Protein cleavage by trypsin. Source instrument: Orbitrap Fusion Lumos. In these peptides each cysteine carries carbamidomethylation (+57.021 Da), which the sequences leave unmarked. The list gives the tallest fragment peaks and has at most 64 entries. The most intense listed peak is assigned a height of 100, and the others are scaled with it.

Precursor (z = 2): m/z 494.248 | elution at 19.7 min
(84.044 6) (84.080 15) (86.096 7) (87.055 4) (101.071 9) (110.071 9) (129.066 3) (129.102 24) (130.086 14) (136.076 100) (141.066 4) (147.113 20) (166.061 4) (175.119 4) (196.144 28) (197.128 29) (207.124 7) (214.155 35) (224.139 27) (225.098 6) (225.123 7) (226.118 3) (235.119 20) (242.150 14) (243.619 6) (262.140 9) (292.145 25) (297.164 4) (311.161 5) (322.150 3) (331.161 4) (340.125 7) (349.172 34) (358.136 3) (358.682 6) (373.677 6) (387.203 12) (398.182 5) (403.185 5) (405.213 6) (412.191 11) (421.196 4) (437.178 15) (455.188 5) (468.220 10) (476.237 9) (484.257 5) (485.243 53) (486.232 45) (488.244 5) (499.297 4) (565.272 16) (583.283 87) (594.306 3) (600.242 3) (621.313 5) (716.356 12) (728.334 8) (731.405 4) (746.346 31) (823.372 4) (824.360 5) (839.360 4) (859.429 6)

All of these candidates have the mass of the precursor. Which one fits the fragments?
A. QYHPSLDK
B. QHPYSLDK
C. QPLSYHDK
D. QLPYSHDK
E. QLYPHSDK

Answer: E
b and y ions matched to peaks: 4 for A, 4 for B, 5 for C, 9 for D and 13 for E.

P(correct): 0.99
Annotation: [(84.04, "imm Q-NH3"), (84.08, "imm K-NH3"), (86.10, "imm L/I"), (101.07, "a1"), (110.07, "imm H"), (129.10, "y1-H2O"), (130.09, "y1-NH3"), (136.08, "imm Y"), (147.11, "y1"), (207.12, "internal-PH-CO"), (214.16, "a2"), (224.14, "b2-H2O"), (225.10, "internal-HS"), (225.12, "b2-NH3"), (235.12, "internal-PH"), (242.15, "b2"), (243.62, "y4²⁺"), (262.14, "y2"), (292.15, "y5²⁺"), (311.16, "b5-H2O²⁺"), (322.15, "internal-PHS"), (331.16, "y3-H2O"), (340.13, "internal-HSD"), (349.17, "y3"), (373.68, "y6²⁺"), (387.20, "b3-H2O"), (398.18, "internal-YPH"), (405.21, "b3"), (412.19, "b7-H2O²⁺"), (421.20, "b7²⁺"), (437.18, "internal-PHSD"), (468.22, "y4-H2O"), (484.26, "b4-H2O"), (485.24, "precursor-H2O²⁺"), (486.23, "y4"), (565.27, "y5-H2O"), (583.28, "y5"), (621.31, "b5-H2O"), (728.33, "y6-H2O"), (746.35, "y6"), (823.37, "b7-H2O"), (824.36, "b7-NH3"), (859.43, "y7")]